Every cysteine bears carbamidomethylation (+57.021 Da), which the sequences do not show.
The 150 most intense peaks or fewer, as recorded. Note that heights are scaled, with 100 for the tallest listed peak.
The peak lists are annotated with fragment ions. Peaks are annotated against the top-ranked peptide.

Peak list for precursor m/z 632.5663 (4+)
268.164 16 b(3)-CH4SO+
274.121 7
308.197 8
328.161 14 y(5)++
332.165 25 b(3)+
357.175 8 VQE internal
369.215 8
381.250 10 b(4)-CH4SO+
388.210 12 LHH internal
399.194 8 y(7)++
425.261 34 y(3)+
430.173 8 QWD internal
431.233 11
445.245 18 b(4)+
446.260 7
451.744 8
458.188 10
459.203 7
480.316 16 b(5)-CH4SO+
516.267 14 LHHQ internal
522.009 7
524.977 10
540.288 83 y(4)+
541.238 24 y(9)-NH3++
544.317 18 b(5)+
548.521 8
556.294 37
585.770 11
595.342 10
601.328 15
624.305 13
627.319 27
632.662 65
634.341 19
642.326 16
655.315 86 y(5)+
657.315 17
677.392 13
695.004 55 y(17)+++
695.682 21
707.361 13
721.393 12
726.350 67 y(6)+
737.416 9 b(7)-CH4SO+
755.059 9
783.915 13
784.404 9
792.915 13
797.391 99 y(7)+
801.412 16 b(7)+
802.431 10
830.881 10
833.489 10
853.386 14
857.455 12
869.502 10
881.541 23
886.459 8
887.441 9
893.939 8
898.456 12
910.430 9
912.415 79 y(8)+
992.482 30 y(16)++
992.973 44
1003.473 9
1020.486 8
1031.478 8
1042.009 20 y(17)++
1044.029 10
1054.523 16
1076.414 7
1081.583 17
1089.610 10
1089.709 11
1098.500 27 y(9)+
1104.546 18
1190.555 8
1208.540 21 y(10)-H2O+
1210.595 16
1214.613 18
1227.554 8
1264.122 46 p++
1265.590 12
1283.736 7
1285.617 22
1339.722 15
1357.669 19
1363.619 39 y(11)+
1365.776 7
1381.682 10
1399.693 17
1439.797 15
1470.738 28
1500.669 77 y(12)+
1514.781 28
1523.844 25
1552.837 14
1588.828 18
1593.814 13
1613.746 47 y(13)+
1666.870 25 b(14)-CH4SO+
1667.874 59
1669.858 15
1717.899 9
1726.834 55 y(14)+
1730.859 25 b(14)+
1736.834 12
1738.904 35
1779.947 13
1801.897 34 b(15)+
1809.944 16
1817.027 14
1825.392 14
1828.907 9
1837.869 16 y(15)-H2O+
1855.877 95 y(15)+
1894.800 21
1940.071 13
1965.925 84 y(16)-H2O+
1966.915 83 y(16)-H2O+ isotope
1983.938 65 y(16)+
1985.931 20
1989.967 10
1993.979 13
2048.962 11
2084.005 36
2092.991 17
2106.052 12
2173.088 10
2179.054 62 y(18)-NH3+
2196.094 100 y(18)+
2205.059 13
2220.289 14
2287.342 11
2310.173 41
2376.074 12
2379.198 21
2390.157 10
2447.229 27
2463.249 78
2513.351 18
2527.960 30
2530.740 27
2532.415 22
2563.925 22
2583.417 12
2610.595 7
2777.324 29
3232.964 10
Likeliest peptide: M[Oxidation]ALLVQELLHHQWDAADDIHR
How sure: 99%
Other possibilities: nothing close
PTMs: oxidation on M1 | Molecular formula: C111H171N33O33S | Share of listed intensity explained: 48% | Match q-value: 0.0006 | Protein: Steroid receptor RNA activator 1 (Sra1, Q80VJ2) | Location: 147-167 | Measured neutral mass: 2526.236 Da | Residues the ladder does not order: M1-L3, H11-Q12, I19-R21

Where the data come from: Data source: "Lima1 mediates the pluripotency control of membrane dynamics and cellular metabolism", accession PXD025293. The sample was taken from Mus musculus. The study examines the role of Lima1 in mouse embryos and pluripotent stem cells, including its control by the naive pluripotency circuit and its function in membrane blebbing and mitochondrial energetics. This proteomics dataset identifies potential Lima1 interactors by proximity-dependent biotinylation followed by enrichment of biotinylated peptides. Cleaved with trypsin. Run on timsTOF Pro. Processing: isotope clusters collapsed and converted to charge 1; other peaks left as measured.